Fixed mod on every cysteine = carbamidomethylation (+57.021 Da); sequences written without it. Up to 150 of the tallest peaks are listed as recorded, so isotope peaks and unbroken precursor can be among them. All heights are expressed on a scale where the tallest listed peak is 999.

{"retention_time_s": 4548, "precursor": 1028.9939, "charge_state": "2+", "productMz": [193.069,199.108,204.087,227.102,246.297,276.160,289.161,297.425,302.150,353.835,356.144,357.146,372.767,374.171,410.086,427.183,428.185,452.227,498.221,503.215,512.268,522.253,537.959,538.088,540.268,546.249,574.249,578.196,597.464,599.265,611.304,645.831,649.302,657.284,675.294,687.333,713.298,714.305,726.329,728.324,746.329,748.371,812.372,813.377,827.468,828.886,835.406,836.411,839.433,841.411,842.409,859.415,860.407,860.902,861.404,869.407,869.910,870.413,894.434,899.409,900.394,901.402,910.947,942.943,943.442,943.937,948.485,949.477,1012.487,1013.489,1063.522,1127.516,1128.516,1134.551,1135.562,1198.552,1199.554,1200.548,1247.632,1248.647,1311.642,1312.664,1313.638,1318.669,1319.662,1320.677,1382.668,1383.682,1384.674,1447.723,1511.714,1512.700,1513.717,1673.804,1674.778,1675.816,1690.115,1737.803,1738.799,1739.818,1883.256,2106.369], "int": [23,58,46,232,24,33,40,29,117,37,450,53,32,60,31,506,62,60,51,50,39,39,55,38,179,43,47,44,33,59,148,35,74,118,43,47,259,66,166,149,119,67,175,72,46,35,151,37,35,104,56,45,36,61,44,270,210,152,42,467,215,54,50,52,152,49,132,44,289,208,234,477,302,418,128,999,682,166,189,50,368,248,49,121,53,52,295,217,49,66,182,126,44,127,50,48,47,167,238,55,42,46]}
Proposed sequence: ATFPEEAIADLSVNM[Oxidation]YNR - 99%
PTMs: oxidation on M15; Elemental formula: C89H137N23O31S; Calculated mass: 2055.9572 Da; Error: +7.8 ppm; Explained intensity: 82%; Protein: Neuroserpin (SERPINI1, Q99574); Protein positions: 19-36; Protein's organism: Homo sapiens; Measured neutral mass: 2055.973 Da; Order not shown by the fragments: A1-T2, P4-E5, N17-R18
Peak assignments:
| m/z | ion |
|---|---|
| 289.161 | y2 |
| 452.227 | y3 |
| 599.265 | y4 |
| 713.298 | y5 |
| 812.372 | y6 |
| 899.409 | y7 |
| 1012.487 | y8 |
| 1127.516 | y9 |
| 1198.552 | y10 |
| 1311.642 | y11 |
| 1382.668 | y12 |
| 1511.714 | y13 |
| 1737.803 | y15 |
| 869.407 | y15++ |
| 942.943 | y16++ |
| 546.249 | b5 |
| 675.294 | b6 |
| 746.329 | b7 |
| 859.415 | b8 |
| 649.302 | y5-CH4SO |
| 748.371 | y6-CH4SO |
| 835.406 | y7-CH4SO |
| 948.485 | y8-CH4SO |
| 1063.522 | y9-CH4SO |
| 1134.551 | y10-CH4SO |
| 1247.632 | y11-CH4SO |
| 1318.669 | y12-CH4SO |
| 1447.723 | y13-CH4SO |
| 1673.804 | y15-CH4SO |
| 860.407 | y15-H2O++ |
| 860.902 | y15-NH3++ |
| 910.947 | y16-CH4SO++ |
| 302.150 | b3-H2O |
| 657.284 | b6-H2O |
| 728.324 | b7-H2O |
| 841.411 | b8-H2O |
| 199.108 | internal PE-CO |
| 227.102 | internal PE |
| 356.144 | internal PEE |
| 374.171 | internal FPE |
| 427.183 | internal PEEA |
| 503.215 | internal FPEE |
| 540.268 | internal PEEAI |
| 611.304 | internal PEEAIA |
| 357.146 | internal PEE iso1 |
| 428.185 | internal PEEA iso1 |
| 714.305 | y5 iso1 |
| 813.377 | y6 iso1 |
| 836.411 | y7-CH4SO iso1 |
| 842.409 | b8-H2O iso1 |
| 861.404 | y15-NH3++ iso1 |
| 869.910 | y15++ iso1 |
| 870.413 | y15++ iso2 |
| 1013.489 | y8 iso1 |
| 1128.516 | y9 iso1 |
| 1135.562 | y10-CH4SO iso1 |
| 1199.554 | y10 iso1 |
| 1200.548 | y10 iso2 |
| 1319.662 | y12-CH4SO iso1 |
| 1383.682 | y12 iso1 |
| 1384.674 | y12 iso2 |
| 1738.799 | y15 iso1 |

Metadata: The sample is from Homo sapiens. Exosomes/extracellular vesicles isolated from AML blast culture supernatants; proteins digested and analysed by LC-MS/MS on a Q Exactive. The sample: material: exosomes (extracellular vesicles) from AML blasts; clinical group: acute myeloid leukemia; method: LC-MS/MS, Q Exactive. Fragmentation mode: HCD.